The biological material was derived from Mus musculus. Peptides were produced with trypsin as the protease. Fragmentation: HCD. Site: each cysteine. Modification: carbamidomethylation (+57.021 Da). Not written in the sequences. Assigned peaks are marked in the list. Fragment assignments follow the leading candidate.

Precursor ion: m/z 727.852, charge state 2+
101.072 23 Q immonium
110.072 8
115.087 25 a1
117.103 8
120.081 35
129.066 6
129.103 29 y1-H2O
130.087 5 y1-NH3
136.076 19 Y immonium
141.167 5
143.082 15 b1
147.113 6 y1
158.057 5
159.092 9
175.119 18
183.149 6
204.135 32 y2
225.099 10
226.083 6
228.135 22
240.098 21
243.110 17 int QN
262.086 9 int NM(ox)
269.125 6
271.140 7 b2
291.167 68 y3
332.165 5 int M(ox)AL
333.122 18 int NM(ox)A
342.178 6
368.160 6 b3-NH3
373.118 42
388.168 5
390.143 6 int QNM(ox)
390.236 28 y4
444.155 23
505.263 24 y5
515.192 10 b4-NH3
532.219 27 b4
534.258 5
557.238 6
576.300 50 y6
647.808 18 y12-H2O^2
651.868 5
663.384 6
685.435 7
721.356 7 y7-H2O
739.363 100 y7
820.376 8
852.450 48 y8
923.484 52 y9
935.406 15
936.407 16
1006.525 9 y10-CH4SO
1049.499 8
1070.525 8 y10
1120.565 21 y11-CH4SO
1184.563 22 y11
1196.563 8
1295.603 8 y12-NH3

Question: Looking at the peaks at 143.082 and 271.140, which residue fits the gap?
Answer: Peak-to-peak difference 128.058; matches glutamine (Q), residue mass 128.059.

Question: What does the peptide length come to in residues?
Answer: Peptide length = 13 residues.

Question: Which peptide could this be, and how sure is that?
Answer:
  (carb)-VQNM(ox)ALYADVSGK (prob. 0.85)

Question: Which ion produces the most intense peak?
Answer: The ion y7 accounts for m/z 739.363: the last 7 residues (YADVSGK), charge 1+.

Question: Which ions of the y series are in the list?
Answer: y1, y2, y3, y4, y5, y6, y7, y8, y9, y10 and y11.